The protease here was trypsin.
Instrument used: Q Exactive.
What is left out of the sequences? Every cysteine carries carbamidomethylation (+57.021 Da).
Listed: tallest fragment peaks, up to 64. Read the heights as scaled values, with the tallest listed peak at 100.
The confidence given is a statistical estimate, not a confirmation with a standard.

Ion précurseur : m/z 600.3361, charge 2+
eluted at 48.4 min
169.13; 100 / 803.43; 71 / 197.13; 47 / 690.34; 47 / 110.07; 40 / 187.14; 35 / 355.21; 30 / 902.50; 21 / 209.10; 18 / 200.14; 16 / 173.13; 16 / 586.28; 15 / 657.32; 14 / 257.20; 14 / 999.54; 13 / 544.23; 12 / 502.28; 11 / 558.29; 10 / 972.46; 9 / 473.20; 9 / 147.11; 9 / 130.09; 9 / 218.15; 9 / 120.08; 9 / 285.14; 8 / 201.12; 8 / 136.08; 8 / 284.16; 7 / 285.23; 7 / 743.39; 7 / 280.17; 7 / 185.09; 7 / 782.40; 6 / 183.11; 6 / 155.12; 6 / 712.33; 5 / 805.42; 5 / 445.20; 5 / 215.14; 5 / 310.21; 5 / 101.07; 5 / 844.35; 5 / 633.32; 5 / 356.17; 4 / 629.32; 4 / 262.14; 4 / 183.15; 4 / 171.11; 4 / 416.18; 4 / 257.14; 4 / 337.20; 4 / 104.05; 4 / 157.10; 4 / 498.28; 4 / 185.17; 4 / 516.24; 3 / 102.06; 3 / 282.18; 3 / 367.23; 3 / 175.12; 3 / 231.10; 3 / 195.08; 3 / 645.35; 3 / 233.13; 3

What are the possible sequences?
LSPVLGMFHAK
Certainty: 0.99

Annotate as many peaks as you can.
104.05 -> Imm-M, 110.07 -> Imm-H, 120.08 -> Imm-F, 130.09 -> y1-NH3, 147.11 -> y1, 157.10 -> int. SP-CO, 169.13 -> int. PV-CO, 171.11 -> int. LG, 173.13 -> a2, 183.11 -> b2-H2O, 185.09 -> int. SP, 197.13 -> int. PV, 200.14 -> y2-H2O, 201.12 -> b2, 209.10 -> int. HA, 218.15 -> y2, 257.14 -> int. FH-CO, 280.17 -> b3-H2O, 284.16 -> int. SPV, 285.14 -> int. FH, 310.21 -> int. PVL, 337.20 -> y3-H2O, 355.21 -> y3, 356.17 -> int. FHA, 367.23 -> int. PVLG, 416.18 -> int. MFH, 473.20 -> int. GMFH, 498.28 -> int. PVLGM, 502.28 -> y4, 633.32 -> y5, 645.35 -> int. PVLGMF, 690.34 -> y6, 803.43 -> y7, 902.50 -> y8, 999.54 -> y9